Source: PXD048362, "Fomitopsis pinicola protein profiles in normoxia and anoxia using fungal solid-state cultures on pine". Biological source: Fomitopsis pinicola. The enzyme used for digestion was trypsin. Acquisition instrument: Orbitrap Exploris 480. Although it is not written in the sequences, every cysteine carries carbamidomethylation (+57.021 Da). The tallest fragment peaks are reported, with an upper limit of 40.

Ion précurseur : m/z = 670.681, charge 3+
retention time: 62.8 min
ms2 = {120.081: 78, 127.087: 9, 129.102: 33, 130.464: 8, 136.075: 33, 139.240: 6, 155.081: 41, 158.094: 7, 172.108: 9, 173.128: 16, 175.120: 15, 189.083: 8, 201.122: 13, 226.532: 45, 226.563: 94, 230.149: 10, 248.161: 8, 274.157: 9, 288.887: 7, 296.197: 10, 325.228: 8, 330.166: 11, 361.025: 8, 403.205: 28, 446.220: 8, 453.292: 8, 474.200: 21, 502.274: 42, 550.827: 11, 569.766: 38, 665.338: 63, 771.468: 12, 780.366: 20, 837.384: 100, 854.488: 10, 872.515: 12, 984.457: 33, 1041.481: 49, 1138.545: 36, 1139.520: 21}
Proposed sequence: TKLTVIDTPGFGDYVNNR
Assignment confidence: near certain, 99%
Modifications: none; Chemical formula: C89H140N24O29; Calculated mass: 2009.0218 Da; Intensity explained: 71%; Bond coverage: 11 of 17; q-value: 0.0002; Order not fixed by the main ion series: T1-K2, L3-D7
Interpreted peaks:
y1	175.12
y3	403.21
y4	502.27
y5	665.34
y6	780.37
y7	837.38
y8	984.46
y9	1041.48
y10	1138.55
y10^2	569.77
b2	230.15
b7	771.47
b8	872.52
y1-NH3	158.09
b3-H2O	325.23
b8-H2O	854.49
PG-CO internal	127.09
PG internal	155.08
TV-CO internal	173.13
TV internal	201.12
IDT internal	330.17
PGFGD internal	474.20
immonium F	120.08
immonium Y	136.08